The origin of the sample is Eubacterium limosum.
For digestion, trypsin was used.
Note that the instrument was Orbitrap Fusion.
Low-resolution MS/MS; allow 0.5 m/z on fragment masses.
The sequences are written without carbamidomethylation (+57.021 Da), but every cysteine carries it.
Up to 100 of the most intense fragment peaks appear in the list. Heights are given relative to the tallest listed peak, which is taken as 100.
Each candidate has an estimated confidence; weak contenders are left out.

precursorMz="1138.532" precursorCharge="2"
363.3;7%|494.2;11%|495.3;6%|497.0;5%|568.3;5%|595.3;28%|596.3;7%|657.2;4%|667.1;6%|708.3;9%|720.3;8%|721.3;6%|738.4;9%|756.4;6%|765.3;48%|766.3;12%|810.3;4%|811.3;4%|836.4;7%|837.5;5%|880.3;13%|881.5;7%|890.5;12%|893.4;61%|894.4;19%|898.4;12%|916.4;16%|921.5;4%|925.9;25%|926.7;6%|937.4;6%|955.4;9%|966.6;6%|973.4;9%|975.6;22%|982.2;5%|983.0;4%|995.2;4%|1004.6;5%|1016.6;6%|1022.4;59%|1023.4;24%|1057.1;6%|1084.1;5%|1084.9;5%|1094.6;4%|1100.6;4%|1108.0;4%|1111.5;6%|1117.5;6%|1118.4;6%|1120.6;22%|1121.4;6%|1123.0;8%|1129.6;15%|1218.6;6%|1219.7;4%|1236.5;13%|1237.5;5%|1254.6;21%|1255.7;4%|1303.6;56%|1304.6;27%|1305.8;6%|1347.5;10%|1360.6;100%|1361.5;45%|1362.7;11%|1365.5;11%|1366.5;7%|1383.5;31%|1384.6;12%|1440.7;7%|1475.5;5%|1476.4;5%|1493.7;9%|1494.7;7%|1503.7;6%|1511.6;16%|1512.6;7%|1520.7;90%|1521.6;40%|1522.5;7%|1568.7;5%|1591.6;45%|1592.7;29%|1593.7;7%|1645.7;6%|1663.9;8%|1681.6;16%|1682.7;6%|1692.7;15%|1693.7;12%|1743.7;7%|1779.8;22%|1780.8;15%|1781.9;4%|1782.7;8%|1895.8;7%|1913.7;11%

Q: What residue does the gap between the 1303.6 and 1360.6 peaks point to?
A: A difference of 57.0 is observed; it matches glycine (G), residue mass 57.0.

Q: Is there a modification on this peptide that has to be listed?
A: No, nothing to report.

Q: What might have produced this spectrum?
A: YYVASTACGPALEGAGLTMGMR
Chance of being right: 99%

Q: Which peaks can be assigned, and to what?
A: 363.3 is y3 | 494.2 is y4 | 568.3 is y11²⁺ | 595.3 is y5 | 596.3 is y5 M+1 | 657.2 is a6 | 708.3 is y6 | 738.4 is b7-H2O | 756.4 is b7 | 765.3 is y7 | 766.3 is y7 M+1 | 836.4 is y8 | 890.5 is y18²⁺ | 893.4 is y9 | 894.4 is y9 M+1 | 898.4 is b8-H2O | 916.4 is b8 | 925.9 is y19²⁺ | 955.4 is b9-H2O | 973.4 is b9 | 975.6 is y20²⁺ | 1022.4 is y10 | 1023.4 is y10 M+1 | 1057.1 is y21²⁺ | 1117.5 is y11-H2O | 1129.6 is precursor-H2O²⁺ | 1236.5 is b12-H2O | 1237.5 is b12-H2O M+1 | 1254.6 is b12 | 1255.7 is b12 M+1 | 1303.6 is y13 | 1304.6 is y13 M+1 | 1360.6 is y14 | 1361.5 is y14 M+1 | 1365.5 is b13-H2O | 1366.5 is b13-H2O M+1 | 1383.5 is b13 | 1384.6 is b13 M+1 | 1440.7 is b14 | 1493.7 is b15-H2O | 1494.7 is b15-H2O M+1 | 1503.7 is y15-NH3 | 1511.6 is b15 | 1512.6 is b15 M+1 | 1520.7 is y15 | 1521.6 is y15 M+1 | 1568.7 is b16 | 1591.6 is y16 | 1592.7 is y16 M+1 | 1681.6 is b17 | 1682.7 is b17 M+1 | 1692.7 is y17 | 1693.7 is y17 M+1 | 1779.8 is y18 | 1780.8 is y18 M+1 | 1782.7 is b18 | 1895.8 is b19-H2O | 1913.7 is b19

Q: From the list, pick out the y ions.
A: y3, y4, y5, y6, y7, y8, y9, y10, y11, y13, y14, y15, y16, y17, y18, y19, y20 and y21.

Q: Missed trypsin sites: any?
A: No missed sites.

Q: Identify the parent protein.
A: Corrinoid activation enzyme RamQ (ramQ, P0DX10), residues 355 to 376; the same sequence is also encoded elsewhere (other genes: 1).